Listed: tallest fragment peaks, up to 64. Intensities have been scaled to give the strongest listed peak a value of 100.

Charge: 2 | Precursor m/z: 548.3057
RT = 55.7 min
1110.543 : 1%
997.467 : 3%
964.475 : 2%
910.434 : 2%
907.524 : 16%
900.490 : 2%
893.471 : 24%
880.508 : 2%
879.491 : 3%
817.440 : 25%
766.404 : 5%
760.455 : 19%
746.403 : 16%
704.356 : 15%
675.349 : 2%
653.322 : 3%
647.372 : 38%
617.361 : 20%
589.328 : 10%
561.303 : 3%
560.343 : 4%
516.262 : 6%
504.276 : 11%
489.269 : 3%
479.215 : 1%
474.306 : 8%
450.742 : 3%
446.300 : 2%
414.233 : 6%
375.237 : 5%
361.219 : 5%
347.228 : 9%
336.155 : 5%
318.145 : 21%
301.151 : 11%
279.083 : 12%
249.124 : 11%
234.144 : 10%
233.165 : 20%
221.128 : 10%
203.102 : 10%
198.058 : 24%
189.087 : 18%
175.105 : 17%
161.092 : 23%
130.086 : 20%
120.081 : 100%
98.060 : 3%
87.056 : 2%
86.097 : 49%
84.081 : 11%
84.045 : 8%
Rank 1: STFISNVLSK, firm, 99%
Modifications: none | Precursor mass error: -0.3 ppm | Cleavages seen: 7 of 9 | Protein match: Protein ELYS (Ahctf1, Q8CJF7) | Position in protein: 1052-1061 | Organism: Mus musculus
Peak identities: 120.081: immonium F | 86.097: immonium L/I | 647.372: y6 | 161.092: a2 | 318.145: b3-H2O | 130.086: y1-NH3 | 760.455: y7 | 189.087: b2 | 907.524: y8 | 249.124: internal TF | 84.081: immonium K-NH3 | 301.151: internal SNV | 234.144: y2 | 221.128: internal TF-CO | 347.228: y3 | 414.233: internal ISNV | 336.155: b3 | 560.343: y5 | 87.056: immonium N | 446.300: y4
Probably mixed in: MM[+15.9949]LDDIVSR, charge 2, m/z 548.26; its peaks: 279.083: b2 | 361.219: y3 | 474.306: y4 | 589.328: y5 | 704.356: y6 | 817.440: y7 | 964.475: y8

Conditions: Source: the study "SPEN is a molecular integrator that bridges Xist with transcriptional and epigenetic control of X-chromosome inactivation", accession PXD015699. Species: Mus musculus. Conditions of this sample: material: nuclear extract; extract: GFP-trap immunoprecipitate. Proteolytic enzyme: trypsin. Fragment spectra were generated by HCD and measured on Q Exactive HF-X.